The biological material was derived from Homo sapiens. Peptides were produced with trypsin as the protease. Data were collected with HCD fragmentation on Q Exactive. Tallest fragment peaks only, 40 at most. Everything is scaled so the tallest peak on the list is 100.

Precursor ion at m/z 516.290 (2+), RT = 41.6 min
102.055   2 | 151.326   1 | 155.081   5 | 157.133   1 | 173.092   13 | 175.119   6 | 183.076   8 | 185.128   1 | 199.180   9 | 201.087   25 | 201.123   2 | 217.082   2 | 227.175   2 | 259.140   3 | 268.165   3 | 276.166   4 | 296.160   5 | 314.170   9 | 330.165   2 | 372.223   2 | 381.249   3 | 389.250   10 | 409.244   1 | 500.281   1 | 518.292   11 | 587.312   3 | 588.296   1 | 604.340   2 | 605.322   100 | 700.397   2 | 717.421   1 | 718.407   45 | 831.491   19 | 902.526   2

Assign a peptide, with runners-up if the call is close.
EALISQ[+0.9840]LTR
Reliability: 99%

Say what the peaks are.
102.055 (a1), 157.133 (int AL-CO), 173.092 (a2), 175.119 (y1), 183.076 (b2-H2O), 185.128 (int AL), 199.180 (int LI-CO), 201.087 (b2), 201.123 (int IS), 217.082 (int SQ[+0.9840]), 227.175 (int LI), 259.140 (y2-NH3), 276.166 (y2), 296.160 (b3-H2O), 314.170 (b3), 330.165 (int ISQ[+0.9840]), 372.223 (y3-NH3), 389.250 (y3), 409.244 (b4-H2O), 500.281 (y4-H2O), 518.292 (y4), 587.312 (y5-H2O), 588.296 (y5-NH3), 605.322 (y5), 700.397 (y6-H2O), 718.407 (y6), 831.491 (y7), 902.526 (y8)